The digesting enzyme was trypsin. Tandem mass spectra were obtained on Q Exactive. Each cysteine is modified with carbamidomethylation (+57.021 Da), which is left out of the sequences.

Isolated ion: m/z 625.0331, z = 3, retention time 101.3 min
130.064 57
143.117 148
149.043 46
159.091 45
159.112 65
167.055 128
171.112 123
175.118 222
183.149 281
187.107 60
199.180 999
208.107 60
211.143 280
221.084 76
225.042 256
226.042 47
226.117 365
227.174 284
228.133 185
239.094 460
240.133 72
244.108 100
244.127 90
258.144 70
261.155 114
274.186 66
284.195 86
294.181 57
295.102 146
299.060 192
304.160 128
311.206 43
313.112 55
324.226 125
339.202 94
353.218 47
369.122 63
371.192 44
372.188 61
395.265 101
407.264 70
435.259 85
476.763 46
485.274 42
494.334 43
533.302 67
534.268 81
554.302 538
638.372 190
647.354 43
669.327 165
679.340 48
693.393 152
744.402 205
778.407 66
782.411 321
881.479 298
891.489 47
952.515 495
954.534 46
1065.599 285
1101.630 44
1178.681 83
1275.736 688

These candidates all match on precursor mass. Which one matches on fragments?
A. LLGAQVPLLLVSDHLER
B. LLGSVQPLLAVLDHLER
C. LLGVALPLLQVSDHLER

Candidate B. For the b and y ions, the match counts are 6 for A, 15 for B and 6 for C.

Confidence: firm, 99%
Fragment matches:
m/z 199.180: a2
m/z 1275.736: y11
m/z 554.302: y4
m/z 952.515: y8
m/z 226.117: int QP
m/z 782.411: y6
m/z 881.479: y7
m/z 1065.599: y9
m/z 227.174: b2
m/z 183.149: int PL-28
m/z 211.143: int PL
m/z 175.118: y1
m/z 638.372: y11^2
m/z 228.133: int VQ
m/z 669.327: y5
m/z 693.393: y12-18^2
m/z 143.117: int LG-28
m/z 304.160: y2
m/z 324.226: int PLL
m/z 171.112: int LG
m/z 395.265: int PLLA
m/z 339.202: int QPL
m/z 244.127: int GSV
m/z 284.195: b3
m/z 1178.681: y10
m/z 240.133: int LGS-18
m/z 258.144: int LGS
m/z 533.302: y9^2
m/z 159.112: int SV-28
m/z 372.188: int GSVQ
m/z 187.107: int SV
m/z 353.218: b4-18
m/z 476.763: y8^2
m/z 494.334: int PLLAV